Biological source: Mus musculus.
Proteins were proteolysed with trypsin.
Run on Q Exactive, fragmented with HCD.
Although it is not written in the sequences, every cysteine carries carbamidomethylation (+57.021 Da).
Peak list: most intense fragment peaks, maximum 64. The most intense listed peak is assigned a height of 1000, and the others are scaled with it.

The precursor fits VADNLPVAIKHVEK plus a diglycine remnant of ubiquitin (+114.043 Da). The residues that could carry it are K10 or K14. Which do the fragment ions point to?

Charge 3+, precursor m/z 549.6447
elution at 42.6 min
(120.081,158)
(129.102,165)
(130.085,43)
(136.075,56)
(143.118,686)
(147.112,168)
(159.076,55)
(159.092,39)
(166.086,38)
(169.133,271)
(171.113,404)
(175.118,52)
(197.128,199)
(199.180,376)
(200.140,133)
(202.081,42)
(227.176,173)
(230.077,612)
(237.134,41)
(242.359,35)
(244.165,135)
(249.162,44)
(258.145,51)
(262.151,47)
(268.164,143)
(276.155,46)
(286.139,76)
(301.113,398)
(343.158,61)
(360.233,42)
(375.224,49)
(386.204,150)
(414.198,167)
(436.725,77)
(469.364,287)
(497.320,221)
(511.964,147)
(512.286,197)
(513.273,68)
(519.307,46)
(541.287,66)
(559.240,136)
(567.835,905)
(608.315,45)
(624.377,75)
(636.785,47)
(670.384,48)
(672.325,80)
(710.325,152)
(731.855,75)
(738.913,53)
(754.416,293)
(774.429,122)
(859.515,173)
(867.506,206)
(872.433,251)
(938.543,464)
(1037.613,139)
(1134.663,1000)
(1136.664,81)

The peptide is VADNLPVAIK[GG]HVEK; the site is K10. Placement on K10 fits y1 at 147.112, y3 at 375.224 and y4 at 512.286; placement on K14 does not.

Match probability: 99%
Fragment annotation: y1-H2O = 129.102, y1-NH3 = 130.085, a2 = 143.118, y1 = 147.112, PV-CO internal = 169.133, b2 = 171.113, PV internal = 197.128, DN-CO internal = 202.081, DN internal = 230.077, HV internal = 237.134, a3 = 258.145, PVA internal = 268.164, y2 = 276.155, b3 = 286.139, ADN internal = 301.113, DNL internal = 343.158, y3 = 375.224, ADNL internal = 414.198, y4 = 512.286, b5 = 513.273, y8++ = 519.307, y9++ = 567.835, K[GG]HVE internal = 608.315, y10++ = 624.377, y12++ = 738.913, y5 = 754.416, y13++ = 774.429, y6 = 867.506, y7 = 938.543, y8 = 1037.613, y9 = 1134.663